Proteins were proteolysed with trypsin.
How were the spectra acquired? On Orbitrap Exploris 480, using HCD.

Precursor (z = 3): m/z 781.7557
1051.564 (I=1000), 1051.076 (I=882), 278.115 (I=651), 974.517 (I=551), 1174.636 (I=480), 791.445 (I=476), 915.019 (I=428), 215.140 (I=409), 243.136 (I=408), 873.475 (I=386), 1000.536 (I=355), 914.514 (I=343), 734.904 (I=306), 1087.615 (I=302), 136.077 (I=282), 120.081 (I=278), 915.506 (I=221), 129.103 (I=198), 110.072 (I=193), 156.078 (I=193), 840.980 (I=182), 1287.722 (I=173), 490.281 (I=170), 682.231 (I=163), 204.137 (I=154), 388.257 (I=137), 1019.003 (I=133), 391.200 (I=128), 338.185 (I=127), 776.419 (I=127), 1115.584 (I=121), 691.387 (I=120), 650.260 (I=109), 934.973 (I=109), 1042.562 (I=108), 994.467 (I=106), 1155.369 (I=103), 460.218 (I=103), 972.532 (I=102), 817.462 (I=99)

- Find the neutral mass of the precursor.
  2342.245 Da, found by subtracting 1.00728 from the m/z and multiplying the difference by 3.

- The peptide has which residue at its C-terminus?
  R, that is, arginine.

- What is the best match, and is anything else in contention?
  LETGDFVLSPRPVDLVDLAMR
Confidence: 99%
Next best: nothing close

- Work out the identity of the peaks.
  {"791.45": "y14²⁺", "915.02": "y16²⁺+i", "215.14": "a2", "243.14": "b2", "1000.54": "y18²⁺", "914.51": "y16²⁺", "734.90": "y13²⁺", "120.08": "Imm-F", "840.98": "y15²⁺", "490.28": "y4", "1115.58": "y20²⁺", "691.39": "y12²⁺", "817.46": "y7"}

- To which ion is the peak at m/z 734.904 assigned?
  At m/z 734.904 the ion is y13²⁺, which denotes the last 13 residues (SPRPVDLVDLAMR), charge 2+.